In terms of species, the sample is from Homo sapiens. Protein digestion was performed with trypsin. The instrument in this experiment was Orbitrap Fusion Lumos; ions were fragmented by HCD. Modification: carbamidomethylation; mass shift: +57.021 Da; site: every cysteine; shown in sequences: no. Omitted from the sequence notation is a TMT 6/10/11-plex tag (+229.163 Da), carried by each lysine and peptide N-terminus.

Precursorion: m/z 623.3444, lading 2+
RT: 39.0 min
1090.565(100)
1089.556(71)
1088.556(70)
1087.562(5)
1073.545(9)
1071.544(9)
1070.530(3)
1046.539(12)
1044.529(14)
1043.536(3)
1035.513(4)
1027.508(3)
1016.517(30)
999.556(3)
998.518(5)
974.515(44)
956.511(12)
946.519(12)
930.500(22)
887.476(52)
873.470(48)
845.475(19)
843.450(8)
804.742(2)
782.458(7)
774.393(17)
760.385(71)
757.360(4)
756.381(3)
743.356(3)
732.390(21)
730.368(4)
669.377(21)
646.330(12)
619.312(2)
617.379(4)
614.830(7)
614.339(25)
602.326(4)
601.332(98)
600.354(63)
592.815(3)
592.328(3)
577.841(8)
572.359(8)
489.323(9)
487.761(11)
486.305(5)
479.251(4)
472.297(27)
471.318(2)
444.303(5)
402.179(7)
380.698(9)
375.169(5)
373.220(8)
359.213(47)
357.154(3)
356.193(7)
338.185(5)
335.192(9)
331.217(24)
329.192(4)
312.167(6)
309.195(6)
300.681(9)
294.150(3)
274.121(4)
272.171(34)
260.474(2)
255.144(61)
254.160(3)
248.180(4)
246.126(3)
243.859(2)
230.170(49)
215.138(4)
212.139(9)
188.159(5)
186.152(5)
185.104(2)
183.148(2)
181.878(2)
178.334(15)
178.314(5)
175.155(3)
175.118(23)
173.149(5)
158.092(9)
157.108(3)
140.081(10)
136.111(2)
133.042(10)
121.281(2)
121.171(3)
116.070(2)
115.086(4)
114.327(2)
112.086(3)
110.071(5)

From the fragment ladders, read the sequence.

The precursor ion (m/z 623.3444, charge 2+) has a neutral mass of 1244.674 Da.

y ions: C-terminus first, starting mass water plus a proton (19.018):
y1 175.118: +156.100 = R
y2 272.171: +97.053 = P
y3 373.220: +101.049 = T
y4 486.305: +113.085 = L/I
y5 646.330: +160.025 = C(+57.02)
y6 774.393: +128.063 = Q
y7 887.476: +113.083 = L/I
How far from the last y ion to MH+? 358.21 = E with the terminal +229.16

Reading from the N-terminal end, the b series starts at a proton (1.007):
b1 359.213: +358.206 = E with the terminal +229.16
b2 472.297: +113.084 = L/I
b3 600.354: +128.057 = Q
b4 760.385: +160.031 = C(+57.02)
b5 873.470: +113.085 = L/I
b6 974.515: +101.045 = T
From the final b ion to the whole peptide (MH+ minus water): 253.16 = maybe P + R; order not shown

Peptide match ELQCLTPR; calc. mass 1244.675 Da. The mass differences alone cannot distinguish L from I.

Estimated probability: 0.99
Marked peaks:
mz,ion
112.086,imm R-NH3
133.042,imm C(cam)
157.108,y1-H2O+
158.092,y1-NH3+
175.118,y1+
215.138,internal LT
230.170,cleaved tag
246.126,internal CL-CO
254.160,y2-H2O+
255.144,y2-NH3+
272.171,y2+
274.121,internal CL
331.217,a1+
356.193,y3-NH3+
359.213,b1+
373.220,y3+
375.169,internal CLT
402.179,internal LQC
444.303,a2+
472.297,b2+
486.305,y4+
572.359,a3+
600.354,b3+
614.339,precursor-H2O++
614.830,precursor-NH3++
646.330,y5+
732.390,a4+
743.356,b4-NH3+
756.381,y6-H2O+
757.360,y6-NH3+
760.385,b4+
774.393,y6+
845.475,a5+
873.470,b5+
887.476,y7+
946.519,a6+
956.511,b6-H2O+
974.515,b6+